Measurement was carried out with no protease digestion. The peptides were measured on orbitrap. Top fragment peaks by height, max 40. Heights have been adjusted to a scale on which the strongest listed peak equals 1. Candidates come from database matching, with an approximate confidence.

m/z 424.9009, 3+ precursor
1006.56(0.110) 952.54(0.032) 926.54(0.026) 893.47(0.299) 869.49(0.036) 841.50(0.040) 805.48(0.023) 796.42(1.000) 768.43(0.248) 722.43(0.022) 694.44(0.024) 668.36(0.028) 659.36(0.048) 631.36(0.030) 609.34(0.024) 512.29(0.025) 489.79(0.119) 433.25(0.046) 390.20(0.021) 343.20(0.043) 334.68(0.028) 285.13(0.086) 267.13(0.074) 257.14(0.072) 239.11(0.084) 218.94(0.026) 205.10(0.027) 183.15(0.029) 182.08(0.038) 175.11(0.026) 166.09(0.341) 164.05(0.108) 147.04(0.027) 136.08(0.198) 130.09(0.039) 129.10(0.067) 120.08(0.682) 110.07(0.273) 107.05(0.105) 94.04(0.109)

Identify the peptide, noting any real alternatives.
HFLRNQPLTF - 0.99

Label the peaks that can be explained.
immonium H (110.07) | immonium F (120.08) | y1 (166.09) | a2 (257.14) | y2 (267.13) | b2 (285.13) | b5 2+ (334.68) | b6-NH3 2+ (390.20) | internal LRNQ (512.29) | b5 (668.36) | a6 (768.43) | b6 (796.42) | b7 (893.47) | b8 (1006.56)

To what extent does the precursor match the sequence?
Calc. m/z 424.8998, error +2.7 ppm.

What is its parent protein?
Melanocyte protein PMEL (PMEL, P40967), residues 231 to 240.

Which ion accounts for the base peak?
mz=796.42; ion=b6; description=the first 6 residues (HFLRNQ), charge 1+

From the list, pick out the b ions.
b2, b5, b6, b7 and b8.